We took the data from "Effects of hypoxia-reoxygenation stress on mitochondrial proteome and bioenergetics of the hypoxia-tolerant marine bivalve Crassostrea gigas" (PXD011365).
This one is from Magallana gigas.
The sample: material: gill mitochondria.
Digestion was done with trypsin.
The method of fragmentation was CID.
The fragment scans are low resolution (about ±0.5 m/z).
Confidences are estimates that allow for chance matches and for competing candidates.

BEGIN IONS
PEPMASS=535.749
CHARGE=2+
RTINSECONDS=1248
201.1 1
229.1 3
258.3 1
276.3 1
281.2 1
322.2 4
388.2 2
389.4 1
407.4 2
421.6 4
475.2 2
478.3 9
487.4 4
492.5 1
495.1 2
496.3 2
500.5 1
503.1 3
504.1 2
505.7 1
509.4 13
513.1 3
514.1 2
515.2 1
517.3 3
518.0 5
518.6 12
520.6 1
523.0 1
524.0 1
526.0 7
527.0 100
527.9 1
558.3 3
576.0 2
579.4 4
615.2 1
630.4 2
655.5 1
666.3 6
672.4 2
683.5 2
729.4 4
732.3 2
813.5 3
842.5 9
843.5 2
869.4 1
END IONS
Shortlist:
1) QEFSTGVM(ox)R [99%]
Modified residues: oxidation on M8
Molecular formula: C44H71N13O16S
Cleavages seen: 5 of 8
Order taken from the database: Q1-E2, G6-V7, M8-R9
Peak annotations: 322.2 (y2) | 478.3 (y4) | 579.4 (y5) | 666.3 (y6) | 813.5 (y7) | 407.4 (y7(2+)) | 732.3 (b7-NH3) | 527.0 (p-H2O(2+))